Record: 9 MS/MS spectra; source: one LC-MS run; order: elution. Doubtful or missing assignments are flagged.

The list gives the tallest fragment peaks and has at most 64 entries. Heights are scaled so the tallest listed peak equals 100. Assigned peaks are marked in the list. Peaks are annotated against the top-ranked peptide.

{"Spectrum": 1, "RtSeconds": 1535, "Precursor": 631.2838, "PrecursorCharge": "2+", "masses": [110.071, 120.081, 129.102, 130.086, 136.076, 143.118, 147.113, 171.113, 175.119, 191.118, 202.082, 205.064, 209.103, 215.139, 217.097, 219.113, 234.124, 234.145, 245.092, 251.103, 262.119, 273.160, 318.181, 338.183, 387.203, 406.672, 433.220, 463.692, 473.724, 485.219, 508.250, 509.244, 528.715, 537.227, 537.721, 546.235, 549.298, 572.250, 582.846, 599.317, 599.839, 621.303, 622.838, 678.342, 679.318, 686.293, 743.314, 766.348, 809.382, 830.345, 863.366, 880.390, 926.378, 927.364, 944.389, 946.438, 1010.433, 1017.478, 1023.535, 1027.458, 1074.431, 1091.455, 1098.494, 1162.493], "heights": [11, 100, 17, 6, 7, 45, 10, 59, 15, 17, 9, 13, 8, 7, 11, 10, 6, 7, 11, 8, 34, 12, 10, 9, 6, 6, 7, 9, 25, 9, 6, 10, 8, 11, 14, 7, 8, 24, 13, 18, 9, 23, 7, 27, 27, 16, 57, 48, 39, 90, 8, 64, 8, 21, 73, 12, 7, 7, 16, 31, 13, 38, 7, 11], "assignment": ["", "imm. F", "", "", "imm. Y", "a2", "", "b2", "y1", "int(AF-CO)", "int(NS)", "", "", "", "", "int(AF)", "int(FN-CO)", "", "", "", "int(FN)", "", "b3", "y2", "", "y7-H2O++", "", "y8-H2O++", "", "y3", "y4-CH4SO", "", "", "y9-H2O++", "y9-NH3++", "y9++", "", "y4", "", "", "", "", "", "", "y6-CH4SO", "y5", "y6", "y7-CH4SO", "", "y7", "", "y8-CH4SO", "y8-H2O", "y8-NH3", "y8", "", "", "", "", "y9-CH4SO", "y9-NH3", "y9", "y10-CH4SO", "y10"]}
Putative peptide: VAFNSGNSM[+15.9949]YR, probability 99%
Error: -2.1 ppm
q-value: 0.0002
Specificity: one end was not made by the enzyme

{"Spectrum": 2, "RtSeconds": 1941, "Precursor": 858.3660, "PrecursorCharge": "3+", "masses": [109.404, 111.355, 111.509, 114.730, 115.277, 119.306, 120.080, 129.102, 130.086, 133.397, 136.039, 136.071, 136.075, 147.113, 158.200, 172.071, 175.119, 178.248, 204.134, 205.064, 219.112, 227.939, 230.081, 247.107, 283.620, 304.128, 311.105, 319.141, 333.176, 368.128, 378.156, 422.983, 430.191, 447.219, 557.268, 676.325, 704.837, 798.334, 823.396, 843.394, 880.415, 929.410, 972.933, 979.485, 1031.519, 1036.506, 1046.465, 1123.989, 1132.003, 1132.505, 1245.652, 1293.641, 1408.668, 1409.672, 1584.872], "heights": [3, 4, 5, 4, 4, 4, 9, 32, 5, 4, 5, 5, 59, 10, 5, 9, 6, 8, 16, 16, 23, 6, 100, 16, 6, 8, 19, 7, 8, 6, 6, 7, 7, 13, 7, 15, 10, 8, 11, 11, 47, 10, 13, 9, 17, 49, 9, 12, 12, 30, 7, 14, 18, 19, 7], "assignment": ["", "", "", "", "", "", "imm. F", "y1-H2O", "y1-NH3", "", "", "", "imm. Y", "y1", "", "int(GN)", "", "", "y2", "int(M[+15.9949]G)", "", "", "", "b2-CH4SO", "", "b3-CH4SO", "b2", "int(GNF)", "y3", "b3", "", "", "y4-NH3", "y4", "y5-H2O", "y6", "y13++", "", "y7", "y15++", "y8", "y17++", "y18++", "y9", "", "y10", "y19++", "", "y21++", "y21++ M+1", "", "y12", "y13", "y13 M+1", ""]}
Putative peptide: YM[+15.9949]GNFSGDNYN[+0.9840]EKGVGFTQNEGK, probability 98%
Error: -2.0 ppm
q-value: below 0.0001

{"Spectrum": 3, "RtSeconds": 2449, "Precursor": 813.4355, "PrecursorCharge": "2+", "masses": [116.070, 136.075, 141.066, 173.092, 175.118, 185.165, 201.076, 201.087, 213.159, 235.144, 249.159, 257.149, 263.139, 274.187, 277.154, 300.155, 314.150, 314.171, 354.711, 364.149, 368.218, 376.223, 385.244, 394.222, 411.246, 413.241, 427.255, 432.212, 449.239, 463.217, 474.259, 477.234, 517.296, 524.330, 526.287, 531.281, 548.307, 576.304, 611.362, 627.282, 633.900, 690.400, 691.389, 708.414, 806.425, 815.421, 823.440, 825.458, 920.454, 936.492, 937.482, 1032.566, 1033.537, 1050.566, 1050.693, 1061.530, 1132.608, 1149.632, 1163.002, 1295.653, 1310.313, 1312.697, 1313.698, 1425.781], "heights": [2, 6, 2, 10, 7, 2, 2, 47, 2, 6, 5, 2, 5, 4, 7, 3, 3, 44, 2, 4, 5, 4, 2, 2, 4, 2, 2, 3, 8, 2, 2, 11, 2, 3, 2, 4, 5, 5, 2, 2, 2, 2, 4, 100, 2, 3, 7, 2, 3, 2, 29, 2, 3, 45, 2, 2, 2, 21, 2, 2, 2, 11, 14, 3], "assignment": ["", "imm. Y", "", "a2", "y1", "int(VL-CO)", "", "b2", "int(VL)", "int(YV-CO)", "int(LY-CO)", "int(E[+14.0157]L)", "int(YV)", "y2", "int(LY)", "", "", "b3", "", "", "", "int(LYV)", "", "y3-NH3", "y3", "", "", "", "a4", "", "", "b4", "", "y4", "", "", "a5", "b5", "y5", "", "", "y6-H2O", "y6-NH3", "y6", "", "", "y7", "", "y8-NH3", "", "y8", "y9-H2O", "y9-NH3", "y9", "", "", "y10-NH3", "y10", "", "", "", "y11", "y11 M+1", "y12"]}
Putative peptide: GE[+14.0157]LYVLNDPSLHVR, probability 90%
Error: -0.5 ppm
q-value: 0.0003

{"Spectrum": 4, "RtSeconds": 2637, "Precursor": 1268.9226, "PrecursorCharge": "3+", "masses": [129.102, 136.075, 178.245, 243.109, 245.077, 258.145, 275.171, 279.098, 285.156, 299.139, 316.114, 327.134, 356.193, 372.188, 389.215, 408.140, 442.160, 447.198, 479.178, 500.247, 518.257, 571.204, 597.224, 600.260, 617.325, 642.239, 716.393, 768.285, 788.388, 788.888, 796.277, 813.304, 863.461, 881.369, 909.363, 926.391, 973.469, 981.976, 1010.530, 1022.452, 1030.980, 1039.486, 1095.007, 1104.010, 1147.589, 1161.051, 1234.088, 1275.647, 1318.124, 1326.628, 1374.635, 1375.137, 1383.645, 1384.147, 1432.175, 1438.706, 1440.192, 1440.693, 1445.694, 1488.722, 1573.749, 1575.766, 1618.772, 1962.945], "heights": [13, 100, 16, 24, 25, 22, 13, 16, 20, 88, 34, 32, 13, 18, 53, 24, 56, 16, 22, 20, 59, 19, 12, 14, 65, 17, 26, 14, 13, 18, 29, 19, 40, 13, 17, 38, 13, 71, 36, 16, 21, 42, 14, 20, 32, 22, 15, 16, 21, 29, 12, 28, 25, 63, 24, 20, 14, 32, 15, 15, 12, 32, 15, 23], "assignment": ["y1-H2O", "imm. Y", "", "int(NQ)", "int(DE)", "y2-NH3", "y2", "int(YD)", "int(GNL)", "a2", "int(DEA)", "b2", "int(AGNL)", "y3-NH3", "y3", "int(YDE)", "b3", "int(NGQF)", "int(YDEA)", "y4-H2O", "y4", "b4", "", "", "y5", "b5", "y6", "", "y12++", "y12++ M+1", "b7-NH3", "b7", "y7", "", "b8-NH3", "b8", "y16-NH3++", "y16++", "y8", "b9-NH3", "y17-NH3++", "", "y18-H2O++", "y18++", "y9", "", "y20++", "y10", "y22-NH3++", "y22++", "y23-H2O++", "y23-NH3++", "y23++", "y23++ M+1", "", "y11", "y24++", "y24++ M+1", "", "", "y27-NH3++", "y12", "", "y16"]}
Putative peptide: YYDEAGNLINGQFIEN[+0.9840]GKSDHYQHFFVVENQK, probability 98%
Error: -0.9 ppm
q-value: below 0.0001

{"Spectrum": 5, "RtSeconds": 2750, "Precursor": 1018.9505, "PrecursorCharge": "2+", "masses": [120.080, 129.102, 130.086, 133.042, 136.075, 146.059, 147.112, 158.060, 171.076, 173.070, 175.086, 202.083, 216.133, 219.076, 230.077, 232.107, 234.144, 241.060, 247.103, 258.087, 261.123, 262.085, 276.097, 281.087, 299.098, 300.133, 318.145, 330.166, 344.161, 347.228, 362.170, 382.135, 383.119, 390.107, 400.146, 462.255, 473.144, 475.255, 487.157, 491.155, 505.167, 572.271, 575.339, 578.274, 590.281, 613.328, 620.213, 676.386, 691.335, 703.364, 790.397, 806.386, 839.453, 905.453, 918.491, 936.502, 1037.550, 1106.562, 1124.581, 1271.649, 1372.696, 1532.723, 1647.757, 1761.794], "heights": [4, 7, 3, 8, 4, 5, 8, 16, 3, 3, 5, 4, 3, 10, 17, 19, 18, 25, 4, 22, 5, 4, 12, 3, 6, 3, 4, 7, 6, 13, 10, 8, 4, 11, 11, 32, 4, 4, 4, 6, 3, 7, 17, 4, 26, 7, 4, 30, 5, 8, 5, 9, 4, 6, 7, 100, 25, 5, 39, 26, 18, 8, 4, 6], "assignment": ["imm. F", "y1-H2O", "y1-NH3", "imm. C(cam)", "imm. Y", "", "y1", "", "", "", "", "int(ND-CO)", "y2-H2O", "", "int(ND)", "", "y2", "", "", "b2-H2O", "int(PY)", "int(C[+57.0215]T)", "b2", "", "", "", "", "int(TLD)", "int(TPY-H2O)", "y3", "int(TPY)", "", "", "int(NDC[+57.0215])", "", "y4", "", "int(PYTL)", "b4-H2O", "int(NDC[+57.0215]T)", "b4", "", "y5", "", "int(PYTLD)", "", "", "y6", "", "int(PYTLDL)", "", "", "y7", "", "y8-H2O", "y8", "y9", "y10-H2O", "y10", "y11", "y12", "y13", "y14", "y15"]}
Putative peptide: GW[+31.9898]NDC[+57.0215]TFSTPYTLDLSK, probability 90%
Error: +1.5 ppm
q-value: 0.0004

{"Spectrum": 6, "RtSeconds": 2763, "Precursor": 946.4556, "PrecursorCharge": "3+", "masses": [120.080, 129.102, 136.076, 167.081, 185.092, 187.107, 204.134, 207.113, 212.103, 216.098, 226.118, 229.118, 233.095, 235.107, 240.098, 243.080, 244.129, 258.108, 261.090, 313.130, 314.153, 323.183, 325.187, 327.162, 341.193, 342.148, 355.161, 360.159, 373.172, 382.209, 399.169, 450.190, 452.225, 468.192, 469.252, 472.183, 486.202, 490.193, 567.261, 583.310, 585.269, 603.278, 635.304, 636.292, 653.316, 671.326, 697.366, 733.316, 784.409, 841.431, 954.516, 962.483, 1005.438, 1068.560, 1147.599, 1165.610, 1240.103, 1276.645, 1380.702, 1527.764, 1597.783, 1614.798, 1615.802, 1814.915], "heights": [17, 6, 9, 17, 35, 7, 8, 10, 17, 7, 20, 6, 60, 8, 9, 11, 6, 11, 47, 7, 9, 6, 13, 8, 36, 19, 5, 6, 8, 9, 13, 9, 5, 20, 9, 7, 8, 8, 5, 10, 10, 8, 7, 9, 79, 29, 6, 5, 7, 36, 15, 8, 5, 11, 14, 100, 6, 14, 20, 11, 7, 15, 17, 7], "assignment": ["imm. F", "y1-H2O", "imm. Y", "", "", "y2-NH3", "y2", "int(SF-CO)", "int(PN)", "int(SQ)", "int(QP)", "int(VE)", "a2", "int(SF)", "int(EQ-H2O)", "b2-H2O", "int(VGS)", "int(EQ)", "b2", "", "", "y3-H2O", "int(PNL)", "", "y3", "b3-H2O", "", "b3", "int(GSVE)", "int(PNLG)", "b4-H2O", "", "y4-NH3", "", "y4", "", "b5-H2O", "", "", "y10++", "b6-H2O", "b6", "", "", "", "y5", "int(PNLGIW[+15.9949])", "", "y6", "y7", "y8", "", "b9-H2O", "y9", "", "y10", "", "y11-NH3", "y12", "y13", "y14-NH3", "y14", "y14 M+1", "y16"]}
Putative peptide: EMVGSVEQYSLSFSQPNLGIW[+15.9949]QHGK, probability 75%

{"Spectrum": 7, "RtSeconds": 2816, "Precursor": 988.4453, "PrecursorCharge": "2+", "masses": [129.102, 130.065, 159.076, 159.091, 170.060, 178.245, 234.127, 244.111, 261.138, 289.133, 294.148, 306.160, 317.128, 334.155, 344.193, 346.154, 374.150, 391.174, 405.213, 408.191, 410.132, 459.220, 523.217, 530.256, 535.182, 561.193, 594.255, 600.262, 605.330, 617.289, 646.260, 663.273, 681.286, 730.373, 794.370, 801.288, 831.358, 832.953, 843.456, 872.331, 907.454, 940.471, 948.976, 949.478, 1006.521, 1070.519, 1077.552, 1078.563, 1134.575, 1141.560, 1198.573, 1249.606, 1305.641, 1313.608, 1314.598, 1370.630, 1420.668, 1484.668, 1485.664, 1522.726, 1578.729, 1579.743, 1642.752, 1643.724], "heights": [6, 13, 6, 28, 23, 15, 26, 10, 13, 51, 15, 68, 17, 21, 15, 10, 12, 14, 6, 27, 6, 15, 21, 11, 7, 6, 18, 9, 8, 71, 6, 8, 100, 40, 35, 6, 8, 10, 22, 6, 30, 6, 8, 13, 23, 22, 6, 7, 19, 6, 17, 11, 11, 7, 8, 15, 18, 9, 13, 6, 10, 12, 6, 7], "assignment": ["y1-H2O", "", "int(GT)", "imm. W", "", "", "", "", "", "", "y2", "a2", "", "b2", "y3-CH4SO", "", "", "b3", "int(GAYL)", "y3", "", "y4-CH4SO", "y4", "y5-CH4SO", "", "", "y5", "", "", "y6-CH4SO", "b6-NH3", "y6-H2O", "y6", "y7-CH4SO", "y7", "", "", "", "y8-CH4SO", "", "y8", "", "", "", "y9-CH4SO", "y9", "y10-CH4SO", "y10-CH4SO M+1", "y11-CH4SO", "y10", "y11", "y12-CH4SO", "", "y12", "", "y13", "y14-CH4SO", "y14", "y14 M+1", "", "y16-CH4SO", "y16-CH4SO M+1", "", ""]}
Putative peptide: WFGTNGN[+0.9840]GAYLISADNM[+15.9949]K, probability 99%
Error: -1.1 ppm

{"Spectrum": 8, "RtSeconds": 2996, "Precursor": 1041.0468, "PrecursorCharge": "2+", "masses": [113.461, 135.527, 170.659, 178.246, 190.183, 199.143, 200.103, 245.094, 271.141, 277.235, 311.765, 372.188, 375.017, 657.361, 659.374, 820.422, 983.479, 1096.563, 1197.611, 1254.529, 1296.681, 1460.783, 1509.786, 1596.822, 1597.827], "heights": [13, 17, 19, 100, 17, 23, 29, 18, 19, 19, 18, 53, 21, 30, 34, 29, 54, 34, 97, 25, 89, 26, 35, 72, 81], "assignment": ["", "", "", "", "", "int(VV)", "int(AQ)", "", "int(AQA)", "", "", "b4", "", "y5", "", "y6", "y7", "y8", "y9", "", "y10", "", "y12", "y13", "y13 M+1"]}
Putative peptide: TAQAISNVVTIYYPIE[+14.0157]ER, probability 45% / TAQAISNVVTIYYPIEE[+14.0157]R, probability 45%
Localization is not certain.

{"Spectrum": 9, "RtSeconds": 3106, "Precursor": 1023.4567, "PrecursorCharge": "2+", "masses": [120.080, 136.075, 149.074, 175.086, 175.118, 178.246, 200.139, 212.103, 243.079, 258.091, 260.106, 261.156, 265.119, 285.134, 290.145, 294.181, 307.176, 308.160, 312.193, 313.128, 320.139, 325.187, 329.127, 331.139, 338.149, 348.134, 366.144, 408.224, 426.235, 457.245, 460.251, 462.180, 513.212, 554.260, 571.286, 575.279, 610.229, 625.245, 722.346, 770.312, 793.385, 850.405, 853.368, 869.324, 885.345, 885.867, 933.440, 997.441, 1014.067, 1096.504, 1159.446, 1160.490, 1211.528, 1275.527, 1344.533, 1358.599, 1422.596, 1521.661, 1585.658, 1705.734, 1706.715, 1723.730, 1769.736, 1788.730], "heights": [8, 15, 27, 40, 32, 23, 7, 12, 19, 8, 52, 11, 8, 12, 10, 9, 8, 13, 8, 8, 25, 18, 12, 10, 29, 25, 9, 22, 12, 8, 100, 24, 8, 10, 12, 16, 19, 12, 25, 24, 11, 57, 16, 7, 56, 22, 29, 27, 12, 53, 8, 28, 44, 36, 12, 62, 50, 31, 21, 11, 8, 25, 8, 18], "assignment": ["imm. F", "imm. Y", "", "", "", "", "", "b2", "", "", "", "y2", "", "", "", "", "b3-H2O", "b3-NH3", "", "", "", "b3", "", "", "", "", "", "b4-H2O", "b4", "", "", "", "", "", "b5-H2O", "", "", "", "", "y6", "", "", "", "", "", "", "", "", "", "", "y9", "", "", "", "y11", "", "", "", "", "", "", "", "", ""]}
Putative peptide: NPLTYIANW[+31.9898]NGSFC[+57.0215]DNK, probability 35%

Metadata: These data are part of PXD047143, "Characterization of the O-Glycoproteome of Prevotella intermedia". Species: Prevotella intermedia ATCC 25611 = DSM 20706. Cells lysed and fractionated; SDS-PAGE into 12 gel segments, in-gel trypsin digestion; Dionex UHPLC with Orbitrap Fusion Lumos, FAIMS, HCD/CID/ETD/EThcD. Experimental condition: strain: ATCC 25611. Digestion: trypsin. Measured on Orbitrap Fusion Lumos.